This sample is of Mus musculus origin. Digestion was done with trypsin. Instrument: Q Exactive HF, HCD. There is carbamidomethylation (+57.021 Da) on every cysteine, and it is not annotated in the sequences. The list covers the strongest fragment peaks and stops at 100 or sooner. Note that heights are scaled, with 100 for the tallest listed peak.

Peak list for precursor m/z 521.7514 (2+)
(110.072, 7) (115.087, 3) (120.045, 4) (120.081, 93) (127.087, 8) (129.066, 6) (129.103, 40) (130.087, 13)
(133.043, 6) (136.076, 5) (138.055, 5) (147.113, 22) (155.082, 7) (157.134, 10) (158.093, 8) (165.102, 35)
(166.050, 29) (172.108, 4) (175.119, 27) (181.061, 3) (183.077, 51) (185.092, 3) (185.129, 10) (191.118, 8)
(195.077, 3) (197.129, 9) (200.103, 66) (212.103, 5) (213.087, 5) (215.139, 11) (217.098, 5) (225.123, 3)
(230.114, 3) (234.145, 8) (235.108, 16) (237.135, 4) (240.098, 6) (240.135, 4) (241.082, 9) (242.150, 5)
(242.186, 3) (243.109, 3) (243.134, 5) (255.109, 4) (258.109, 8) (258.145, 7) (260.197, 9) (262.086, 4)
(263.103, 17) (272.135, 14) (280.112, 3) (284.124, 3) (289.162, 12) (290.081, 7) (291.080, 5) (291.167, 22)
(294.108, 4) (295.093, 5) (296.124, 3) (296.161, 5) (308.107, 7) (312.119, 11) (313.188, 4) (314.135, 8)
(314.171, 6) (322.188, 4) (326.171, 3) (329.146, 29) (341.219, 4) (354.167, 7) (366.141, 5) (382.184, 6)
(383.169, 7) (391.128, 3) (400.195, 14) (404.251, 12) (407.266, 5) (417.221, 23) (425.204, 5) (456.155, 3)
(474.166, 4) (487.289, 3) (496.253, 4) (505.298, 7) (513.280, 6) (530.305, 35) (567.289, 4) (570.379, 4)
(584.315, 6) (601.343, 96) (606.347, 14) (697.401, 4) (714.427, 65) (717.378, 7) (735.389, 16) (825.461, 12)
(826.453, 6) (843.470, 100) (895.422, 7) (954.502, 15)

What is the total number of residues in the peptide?
9 residues long.

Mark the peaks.
147.113 = y1 | 234.145 = y2 | 291.167 = y3 | 404.251 = y4 | 505.298 = y5 | 606.347 = y6 | 735.389 = y7 | 895.422 = y8 | 308.107 = b2 | 129.103 = y1-18 | 130.087 = y1-17 | 487.289 = y5-18 | 717.378 = y7-18 | 280.112 = a2 | 120.081 = imm F | 133.043 = imm C(cam)

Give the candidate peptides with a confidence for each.
FCETTIGSK
How sure: 99%
Alternative assignments: none close
Likely interfering peptide: AQEIALQNR (2+, m/z 521.79): 175.119 = y1 | 200.103 = b2 | 289.162 = y2 | 329.146 = b3 | 417.221 = y3 | 530.305 = y4 | 601.343 = y5 | 714.427 = y6 | 843.470 = y7